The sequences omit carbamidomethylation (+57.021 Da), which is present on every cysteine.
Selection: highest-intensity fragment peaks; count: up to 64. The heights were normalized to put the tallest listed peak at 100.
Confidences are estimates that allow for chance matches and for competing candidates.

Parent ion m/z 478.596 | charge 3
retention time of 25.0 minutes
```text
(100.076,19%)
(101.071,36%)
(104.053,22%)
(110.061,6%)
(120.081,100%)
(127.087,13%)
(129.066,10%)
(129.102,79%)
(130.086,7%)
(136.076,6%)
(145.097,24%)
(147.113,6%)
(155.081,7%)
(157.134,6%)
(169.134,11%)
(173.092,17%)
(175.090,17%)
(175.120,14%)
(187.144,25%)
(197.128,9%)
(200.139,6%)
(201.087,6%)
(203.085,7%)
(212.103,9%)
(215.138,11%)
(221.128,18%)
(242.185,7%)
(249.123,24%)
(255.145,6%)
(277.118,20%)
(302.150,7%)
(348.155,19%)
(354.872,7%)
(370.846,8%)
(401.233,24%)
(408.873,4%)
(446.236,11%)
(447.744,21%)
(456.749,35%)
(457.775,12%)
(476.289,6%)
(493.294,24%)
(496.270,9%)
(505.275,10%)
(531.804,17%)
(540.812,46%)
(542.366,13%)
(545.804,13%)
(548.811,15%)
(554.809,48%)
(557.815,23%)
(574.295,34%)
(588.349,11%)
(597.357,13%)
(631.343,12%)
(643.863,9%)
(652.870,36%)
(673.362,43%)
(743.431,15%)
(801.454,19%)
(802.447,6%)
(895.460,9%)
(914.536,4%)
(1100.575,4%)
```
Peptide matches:
- ATFEALKVQSSPR: firm, 99%
Modifications: none
Elemental formula: C63H104N18O20
Share of listed intensity explained: 40%
Bond coverage: 9 of 12
Protein: Small ribosomal subunit protein uS5 (rpsE, B8H4F1)
Location: 160-172
Neutral mass: 1432.766 Da
Fragment ions:
imm Q	101.071
imm F	120.081
a2+	145.097
b2-H2O+	155.081
b2+	173.092
y1+	175.120
y2-NH3+	255.145
b3-H2O+	302.150
internal-FEA	348.155
y7++	401.233
y4+	446.236
y8++	457.775
y9++	493.294
y10-H2O++	548.811
y10++	557.815
y5+	574.295
y11++	631.343
y6+	673.362
y7+	801.454
y8+	914.536

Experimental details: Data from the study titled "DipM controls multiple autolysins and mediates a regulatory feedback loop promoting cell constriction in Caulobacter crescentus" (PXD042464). The sample originates from Caulobacter vibrioides. Experimental condition: strain: NA1000 derivative; material: cells; extract: anti-FLAG co-immunoprecipitation after formaldehyde crosslinking. Cleaved with trypsin. Spectra were recorded on Q Exactive Plus using HCD fragmentation.